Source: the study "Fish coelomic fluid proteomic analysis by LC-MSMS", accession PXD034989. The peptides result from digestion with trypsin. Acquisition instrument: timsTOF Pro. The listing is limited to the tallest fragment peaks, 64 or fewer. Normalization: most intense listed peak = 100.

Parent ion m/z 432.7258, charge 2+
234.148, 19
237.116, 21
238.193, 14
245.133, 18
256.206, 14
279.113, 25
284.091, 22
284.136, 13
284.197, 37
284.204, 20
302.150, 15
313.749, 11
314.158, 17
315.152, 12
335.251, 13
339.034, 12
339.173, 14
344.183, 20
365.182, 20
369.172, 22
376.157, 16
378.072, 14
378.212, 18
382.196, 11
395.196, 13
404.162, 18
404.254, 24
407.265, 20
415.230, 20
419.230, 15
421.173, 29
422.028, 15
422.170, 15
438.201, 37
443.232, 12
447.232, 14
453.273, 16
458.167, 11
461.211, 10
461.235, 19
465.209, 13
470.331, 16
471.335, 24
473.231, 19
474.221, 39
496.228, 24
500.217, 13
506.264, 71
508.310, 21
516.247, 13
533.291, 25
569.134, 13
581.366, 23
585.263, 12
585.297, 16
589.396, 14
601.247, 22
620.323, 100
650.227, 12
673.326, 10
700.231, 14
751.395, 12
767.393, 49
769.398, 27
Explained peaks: y2 at 234.148, y4 at 404.254, y5 at 533.291, y6 at 620.323, y7 at 767.393, b2 at 245.133, b4 at 461.211, y6-NH3^2 at 302.150, b3-H2O at 314.158
Proposed peptide: PFSEAVSK [95%]
PTMs: none
Chemical formula: C39H61N9O13
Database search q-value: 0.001
From protein: Sulfotransferase (A0A8C9Y0H2)
Neutral mass: 863.437 Da
Residues whose order the peaks leave open: A5-V6, S7-K8